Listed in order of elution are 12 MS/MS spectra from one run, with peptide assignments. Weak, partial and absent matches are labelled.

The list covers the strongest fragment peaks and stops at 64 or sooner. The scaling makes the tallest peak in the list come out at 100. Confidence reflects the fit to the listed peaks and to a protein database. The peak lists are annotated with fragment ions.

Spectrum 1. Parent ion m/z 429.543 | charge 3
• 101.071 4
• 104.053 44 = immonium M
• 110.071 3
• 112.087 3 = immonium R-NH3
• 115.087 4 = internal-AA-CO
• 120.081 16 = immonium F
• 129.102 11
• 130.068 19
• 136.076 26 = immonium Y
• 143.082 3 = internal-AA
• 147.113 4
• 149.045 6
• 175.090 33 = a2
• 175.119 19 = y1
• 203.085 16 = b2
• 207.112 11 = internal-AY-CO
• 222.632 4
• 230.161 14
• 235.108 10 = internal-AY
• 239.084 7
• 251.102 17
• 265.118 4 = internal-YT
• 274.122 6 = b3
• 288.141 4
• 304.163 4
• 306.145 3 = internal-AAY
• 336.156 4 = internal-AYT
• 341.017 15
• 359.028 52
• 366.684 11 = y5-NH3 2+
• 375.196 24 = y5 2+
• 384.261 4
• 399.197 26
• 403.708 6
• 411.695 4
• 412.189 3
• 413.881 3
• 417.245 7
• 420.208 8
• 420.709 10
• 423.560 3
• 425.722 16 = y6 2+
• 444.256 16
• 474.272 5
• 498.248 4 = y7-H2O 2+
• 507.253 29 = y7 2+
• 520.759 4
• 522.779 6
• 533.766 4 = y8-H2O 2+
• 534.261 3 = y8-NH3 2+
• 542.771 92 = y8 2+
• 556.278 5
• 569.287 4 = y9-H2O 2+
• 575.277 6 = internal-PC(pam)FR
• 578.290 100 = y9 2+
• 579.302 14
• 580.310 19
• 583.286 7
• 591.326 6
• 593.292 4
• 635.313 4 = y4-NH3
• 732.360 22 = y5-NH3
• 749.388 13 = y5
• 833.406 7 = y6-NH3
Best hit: MAAYTPC(pam)FRR
Reliability: 0.70
Other possibilities: other - 0.30

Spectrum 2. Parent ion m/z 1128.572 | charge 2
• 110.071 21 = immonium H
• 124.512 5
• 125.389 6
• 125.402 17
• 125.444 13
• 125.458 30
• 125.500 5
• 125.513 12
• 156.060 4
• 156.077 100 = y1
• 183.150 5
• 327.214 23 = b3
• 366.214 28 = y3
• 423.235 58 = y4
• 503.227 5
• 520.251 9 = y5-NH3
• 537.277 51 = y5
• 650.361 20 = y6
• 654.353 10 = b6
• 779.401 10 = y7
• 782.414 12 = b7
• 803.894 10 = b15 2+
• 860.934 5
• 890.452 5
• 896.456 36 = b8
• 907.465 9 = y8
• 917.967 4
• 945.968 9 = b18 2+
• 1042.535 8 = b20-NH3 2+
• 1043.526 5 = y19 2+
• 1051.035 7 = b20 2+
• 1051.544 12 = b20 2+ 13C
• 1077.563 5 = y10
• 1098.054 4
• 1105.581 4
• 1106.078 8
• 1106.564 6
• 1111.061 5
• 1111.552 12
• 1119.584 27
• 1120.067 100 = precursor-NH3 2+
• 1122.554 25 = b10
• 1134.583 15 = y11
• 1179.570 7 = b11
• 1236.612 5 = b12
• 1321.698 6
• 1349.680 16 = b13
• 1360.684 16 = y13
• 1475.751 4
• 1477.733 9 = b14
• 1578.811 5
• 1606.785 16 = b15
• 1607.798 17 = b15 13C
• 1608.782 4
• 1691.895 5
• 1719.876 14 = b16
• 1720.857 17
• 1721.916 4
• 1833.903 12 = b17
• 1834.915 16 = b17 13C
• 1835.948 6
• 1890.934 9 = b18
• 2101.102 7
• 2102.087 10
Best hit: AVRPTEQNPEGGIQEINGPIH
Reliability: 0.99
Other possibilities: none in contention
Elemental formula: C96H154N30O33
Bonds covered: 15 of 20
Protein match: Large ribosomal subunit protein uL24 (rplX, B2UQM2)
Stretches of unproven order: A1-V2, P4-E6, P9-E10, P19-I20

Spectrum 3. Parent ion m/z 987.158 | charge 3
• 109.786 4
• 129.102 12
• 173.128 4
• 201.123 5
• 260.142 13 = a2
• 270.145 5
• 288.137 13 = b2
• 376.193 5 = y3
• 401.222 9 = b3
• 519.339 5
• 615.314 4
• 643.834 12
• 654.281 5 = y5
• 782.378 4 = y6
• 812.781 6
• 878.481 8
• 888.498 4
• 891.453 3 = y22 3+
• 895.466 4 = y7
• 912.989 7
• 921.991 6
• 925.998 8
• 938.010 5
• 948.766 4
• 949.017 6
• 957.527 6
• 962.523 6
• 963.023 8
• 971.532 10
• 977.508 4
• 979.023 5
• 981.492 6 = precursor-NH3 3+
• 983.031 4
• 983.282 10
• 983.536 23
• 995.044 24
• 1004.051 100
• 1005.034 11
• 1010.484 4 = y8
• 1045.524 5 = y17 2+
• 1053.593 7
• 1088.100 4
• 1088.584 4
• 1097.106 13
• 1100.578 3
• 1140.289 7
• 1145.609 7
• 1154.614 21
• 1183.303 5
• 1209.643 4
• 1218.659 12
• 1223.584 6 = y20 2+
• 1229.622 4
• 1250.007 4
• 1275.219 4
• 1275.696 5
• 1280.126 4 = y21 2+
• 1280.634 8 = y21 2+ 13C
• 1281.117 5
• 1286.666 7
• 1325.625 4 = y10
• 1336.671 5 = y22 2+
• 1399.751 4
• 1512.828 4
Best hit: C(pam)IILNNQHLGMVVQWEDLKYDSNR
Reliability: 0.40
Other possibilities: other - 0.60

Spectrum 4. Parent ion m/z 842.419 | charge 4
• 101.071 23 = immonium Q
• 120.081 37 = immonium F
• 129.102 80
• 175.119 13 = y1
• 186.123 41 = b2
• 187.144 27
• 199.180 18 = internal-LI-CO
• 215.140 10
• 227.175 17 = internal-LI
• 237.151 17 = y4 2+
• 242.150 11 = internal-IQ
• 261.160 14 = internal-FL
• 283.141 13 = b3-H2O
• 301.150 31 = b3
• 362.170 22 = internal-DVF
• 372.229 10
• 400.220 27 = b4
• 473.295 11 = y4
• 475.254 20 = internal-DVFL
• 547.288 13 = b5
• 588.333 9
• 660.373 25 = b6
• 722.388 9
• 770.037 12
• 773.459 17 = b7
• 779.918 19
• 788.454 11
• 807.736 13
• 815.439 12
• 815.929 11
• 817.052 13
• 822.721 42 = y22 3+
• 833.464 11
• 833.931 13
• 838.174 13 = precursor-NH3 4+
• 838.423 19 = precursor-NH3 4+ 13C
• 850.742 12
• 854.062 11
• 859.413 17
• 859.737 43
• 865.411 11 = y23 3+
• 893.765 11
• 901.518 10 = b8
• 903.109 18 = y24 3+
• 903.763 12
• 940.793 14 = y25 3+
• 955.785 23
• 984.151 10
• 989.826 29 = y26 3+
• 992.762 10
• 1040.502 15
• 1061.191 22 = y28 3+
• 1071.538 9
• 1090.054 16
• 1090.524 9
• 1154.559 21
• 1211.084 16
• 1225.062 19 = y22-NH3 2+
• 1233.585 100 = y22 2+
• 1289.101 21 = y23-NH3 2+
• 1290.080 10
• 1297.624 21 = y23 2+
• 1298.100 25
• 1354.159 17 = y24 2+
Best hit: GKDVFLIQPTCPPT(-h2o)NHNIM(ox)ELCVMVDAARR
Reliability: 0.10
Other possibilities: GKDVFLIQPT(-h2o)CPPTNHNIMELCVM(ox)VDAARR - 0.10; GKDVFLIQPTCPPT(-h2o)NHNIMELCVM(ox)VDAARR - 0.10; other - 0.70

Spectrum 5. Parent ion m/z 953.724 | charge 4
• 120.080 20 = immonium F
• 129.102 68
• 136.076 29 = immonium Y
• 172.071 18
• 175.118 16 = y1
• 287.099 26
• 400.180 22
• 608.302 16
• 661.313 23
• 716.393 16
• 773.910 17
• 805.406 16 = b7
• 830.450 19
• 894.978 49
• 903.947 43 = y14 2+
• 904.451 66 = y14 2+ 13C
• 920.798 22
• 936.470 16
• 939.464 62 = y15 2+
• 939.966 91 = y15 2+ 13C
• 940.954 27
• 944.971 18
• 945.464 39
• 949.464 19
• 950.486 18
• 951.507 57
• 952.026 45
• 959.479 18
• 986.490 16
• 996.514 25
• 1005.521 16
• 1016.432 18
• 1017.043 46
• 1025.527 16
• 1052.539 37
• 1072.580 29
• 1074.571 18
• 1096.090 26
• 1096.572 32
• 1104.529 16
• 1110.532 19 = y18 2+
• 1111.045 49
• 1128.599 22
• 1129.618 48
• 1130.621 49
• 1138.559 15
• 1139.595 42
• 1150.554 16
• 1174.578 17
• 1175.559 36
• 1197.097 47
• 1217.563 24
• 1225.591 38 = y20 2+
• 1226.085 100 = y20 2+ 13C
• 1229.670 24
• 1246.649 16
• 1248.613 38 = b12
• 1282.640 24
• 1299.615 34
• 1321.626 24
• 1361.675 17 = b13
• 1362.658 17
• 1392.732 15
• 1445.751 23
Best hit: KYPTVSEIGDSAITEDNLAGFLHEYMYRHGQLR at M+1
Reliability: 0.35
Other possibilities: KYPTVSEIGDSAITEDN(deam)LAGFLHEYMYRHGQLR - 0.10; KYPTVSEIGDSAITEDNLAGFLHEYMYRHGQ(deam)LR - 0.10; other - 0.45

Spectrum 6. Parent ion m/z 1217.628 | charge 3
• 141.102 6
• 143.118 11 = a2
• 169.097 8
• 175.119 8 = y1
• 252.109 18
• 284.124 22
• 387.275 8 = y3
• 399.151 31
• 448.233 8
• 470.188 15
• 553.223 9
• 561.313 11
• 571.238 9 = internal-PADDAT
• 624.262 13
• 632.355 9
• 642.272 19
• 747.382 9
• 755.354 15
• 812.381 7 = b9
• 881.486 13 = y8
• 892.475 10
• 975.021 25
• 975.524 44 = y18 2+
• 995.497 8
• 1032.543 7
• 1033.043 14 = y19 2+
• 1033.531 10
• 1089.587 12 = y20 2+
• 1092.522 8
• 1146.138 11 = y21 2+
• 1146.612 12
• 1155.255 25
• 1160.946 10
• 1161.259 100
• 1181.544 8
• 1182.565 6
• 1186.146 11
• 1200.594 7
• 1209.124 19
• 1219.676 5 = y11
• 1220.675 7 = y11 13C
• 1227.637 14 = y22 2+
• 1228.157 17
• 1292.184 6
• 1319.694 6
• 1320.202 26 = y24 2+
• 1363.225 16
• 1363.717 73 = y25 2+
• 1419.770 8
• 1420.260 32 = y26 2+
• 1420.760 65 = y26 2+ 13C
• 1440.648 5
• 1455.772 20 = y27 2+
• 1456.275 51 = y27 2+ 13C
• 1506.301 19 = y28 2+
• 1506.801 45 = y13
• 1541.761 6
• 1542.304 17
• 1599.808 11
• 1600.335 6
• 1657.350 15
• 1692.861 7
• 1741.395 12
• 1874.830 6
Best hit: GIPADDATAISGQYLLDGN(deam)GTIRMPQLPPGQDVLR
Reliability: 0.60
Other possibilities: GIPADDATAISGQYLLDGNGTIRMPQ(deam)LPPGQDVLR - 0.25; other - 0.15
Protein match: Polysaccharide export protein (Amuc_1414, B2UKW4)

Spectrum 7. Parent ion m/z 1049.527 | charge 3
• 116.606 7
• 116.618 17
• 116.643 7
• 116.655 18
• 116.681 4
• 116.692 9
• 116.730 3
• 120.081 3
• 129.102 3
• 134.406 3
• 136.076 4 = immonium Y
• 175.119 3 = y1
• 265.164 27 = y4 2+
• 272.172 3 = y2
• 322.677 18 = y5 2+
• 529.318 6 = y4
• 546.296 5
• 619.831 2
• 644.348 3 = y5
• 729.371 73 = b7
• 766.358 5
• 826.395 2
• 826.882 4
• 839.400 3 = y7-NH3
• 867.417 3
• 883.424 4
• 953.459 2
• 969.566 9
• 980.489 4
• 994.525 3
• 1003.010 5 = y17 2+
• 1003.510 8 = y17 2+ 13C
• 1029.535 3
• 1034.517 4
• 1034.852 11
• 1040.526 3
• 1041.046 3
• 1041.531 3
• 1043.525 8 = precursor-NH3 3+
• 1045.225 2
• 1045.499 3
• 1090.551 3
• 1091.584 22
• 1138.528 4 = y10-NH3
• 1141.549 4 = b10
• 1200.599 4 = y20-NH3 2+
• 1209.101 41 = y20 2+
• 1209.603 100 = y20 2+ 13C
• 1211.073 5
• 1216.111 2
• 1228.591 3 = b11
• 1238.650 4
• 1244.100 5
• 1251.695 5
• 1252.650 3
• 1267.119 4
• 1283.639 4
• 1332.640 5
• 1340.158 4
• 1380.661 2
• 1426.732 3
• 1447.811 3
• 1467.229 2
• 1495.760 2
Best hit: GRVGLMDPWESPYYIILNANPDDRTPR at M+1
Reliability: 0.85
Other possibilities: other - 0.15
Elemental formula: C140H213N39O42S
Bonds covered: 7 of 26
Protein match: Prepilin-type N-terminal cleavage/methylation domain-containing protein (Amuc_0745, B2UQ46)
Stretches of unproven order: G1-D7, P8-E10, P12-D22, R24-T25

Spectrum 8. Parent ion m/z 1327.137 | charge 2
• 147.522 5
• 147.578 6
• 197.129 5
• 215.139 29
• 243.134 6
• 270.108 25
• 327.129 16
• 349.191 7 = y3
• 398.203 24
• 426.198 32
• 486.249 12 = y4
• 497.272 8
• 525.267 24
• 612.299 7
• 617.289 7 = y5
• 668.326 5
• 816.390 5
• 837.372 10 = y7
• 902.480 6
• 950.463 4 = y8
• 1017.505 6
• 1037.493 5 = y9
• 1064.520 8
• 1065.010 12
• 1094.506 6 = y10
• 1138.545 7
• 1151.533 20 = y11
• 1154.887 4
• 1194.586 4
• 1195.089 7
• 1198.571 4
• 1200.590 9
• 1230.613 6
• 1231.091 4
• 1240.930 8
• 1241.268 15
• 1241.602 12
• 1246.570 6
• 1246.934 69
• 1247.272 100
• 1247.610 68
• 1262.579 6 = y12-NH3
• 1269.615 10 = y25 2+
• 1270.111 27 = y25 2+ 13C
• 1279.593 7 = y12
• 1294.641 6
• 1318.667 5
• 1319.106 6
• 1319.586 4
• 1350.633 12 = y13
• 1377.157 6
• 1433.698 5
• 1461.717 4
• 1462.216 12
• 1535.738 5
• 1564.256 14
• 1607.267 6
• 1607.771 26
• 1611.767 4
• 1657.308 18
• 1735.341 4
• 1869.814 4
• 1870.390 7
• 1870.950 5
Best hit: DGRPVACAASDFLAQGGSLGYMHAMK
Reliability: 0.90
Other possibilities: none in contention
Elemental formula: C113H177N33O35S3
Bonds covered: 11 of 25
Protein match: Carboxyl transferase (Amuc_0201, B2UM96)
Stretches of unproven order: G2-L13, G20-Y21, A24-K26

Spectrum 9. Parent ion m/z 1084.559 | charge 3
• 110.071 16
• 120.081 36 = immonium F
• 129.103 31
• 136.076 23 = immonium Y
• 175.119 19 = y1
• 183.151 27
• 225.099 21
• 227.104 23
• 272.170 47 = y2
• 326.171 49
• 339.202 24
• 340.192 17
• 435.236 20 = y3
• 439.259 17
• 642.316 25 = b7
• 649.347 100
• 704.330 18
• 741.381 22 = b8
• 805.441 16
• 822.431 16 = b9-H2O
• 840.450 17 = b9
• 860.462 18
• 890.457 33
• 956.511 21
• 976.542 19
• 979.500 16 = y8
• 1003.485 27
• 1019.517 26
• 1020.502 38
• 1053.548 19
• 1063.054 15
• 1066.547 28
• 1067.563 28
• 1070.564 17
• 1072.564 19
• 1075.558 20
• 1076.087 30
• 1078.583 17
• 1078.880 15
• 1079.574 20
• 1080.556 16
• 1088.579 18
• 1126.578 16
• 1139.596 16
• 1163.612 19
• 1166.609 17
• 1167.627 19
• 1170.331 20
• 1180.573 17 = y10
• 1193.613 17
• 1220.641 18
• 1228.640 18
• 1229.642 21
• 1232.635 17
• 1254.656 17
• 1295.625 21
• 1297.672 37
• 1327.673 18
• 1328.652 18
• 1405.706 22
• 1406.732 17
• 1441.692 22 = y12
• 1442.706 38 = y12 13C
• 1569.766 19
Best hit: LAGEDGVVVASIFVNPIQFNNSSDLQTYPR at M+1
Reliability: 0.85
Other possibilities: other - 0.15
Elemental formula: C145H224N38O47
Bonds covered: 9 of 29
Protein match: Pantothenate synthetase (panC, B2UND0)
Stretches of unproven order: L1-V7, A10-Q18, F19-N20, N21-S22, S23-T27

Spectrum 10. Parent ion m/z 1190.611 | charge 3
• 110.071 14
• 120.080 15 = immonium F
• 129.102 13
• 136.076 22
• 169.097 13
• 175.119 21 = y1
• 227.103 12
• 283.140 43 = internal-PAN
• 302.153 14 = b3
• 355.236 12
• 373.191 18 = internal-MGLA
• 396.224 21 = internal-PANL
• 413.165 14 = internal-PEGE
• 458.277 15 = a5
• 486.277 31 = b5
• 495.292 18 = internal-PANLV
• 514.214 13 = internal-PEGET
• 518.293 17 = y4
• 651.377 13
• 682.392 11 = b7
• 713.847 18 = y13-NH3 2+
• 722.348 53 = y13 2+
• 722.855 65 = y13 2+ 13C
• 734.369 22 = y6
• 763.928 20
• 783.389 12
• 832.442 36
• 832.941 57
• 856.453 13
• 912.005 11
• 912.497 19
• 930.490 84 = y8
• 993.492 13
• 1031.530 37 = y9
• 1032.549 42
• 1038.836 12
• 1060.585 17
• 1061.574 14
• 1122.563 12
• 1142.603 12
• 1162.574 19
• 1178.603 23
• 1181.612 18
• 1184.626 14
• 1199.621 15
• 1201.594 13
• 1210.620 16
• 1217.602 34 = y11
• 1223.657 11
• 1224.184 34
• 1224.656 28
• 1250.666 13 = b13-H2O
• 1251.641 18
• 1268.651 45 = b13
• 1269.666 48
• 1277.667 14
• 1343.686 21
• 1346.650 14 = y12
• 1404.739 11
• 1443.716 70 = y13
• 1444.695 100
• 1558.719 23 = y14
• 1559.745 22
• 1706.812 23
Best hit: LMGLAPVSLEEGAPANLVVFDPEGETPVTDETLR at M+3
Reliability: 0.90
Other possibilities: none in contention
Elemental formula: C157H252N38O54S
Bonds covered: 13 of 33
Protein match: Dihydroorotase, multifunctional complex type (Amuc_0111, B2ULR2)
Stretches of unproven order: L1-G3, L4-A5, P6-V7, S8-A13, P14-F20, G24-E25, P27-V28, T29-D30, E31-L33

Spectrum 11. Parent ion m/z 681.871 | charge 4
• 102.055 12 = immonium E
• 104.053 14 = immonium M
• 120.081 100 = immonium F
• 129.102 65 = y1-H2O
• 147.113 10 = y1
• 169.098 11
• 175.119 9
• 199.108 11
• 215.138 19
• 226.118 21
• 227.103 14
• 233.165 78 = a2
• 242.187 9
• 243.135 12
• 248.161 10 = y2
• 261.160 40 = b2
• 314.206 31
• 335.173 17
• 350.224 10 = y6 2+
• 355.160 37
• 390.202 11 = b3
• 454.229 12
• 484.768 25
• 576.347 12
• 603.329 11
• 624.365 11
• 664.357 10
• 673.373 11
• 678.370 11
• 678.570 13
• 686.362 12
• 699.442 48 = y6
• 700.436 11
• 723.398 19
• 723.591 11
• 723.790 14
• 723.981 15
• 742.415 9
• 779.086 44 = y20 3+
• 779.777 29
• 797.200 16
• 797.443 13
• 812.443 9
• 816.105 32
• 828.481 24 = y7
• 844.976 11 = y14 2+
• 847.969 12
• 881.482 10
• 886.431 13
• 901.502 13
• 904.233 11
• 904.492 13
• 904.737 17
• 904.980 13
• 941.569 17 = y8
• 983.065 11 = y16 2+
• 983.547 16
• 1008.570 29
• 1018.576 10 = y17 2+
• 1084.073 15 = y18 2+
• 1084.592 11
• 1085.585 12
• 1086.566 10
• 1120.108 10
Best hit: FLEPAMAYLKKVC(pam)SMLEPLQITK
Reliability: 0.65
Other possibilities: other - 0.35

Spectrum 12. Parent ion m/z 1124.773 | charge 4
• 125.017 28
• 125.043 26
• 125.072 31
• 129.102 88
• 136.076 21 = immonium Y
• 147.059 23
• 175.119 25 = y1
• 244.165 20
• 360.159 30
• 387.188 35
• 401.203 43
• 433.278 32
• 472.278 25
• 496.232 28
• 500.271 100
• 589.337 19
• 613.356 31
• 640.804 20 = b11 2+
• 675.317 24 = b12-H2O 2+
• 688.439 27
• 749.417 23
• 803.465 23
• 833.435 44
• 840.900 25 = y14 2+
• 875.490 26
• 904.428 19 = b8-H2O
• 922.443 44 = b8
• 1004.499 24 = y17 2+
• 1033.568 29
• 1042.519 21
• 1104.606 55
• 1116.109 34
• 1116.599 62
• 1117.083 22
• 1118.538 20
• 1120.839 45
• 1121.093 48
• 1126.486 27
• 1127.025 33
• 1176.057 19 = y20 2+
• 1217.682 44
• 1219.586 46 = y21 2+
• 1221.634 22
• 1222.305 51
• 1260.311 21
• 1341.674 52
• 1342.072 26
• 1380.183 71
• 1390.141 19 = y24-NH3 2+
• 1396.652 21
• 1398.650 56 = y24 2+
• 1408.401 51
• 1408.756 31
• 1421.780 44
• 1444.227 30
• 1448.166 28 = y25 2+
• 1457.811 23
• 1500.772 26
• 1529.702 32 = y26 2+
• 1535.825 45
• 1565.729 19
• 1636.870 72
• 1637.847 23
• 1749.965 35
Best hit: QHNDSNLLC(pam)LASAYVDNESVEDVLDAWLHADFEGGRHER
Reliability: 0.35
Other possibilities: other - 0.65

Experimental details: Source organism: Akkermansia muciniphila ATCC BAA-835. Recorded for this sample: strain: MucT (ATCC BAA-835); material: cells; medium: basal medium; treatment: vehicle control; time: 12 h. The digest was prepared with trypsin. Acquired on Orbitrap Exploris 480 with HCD.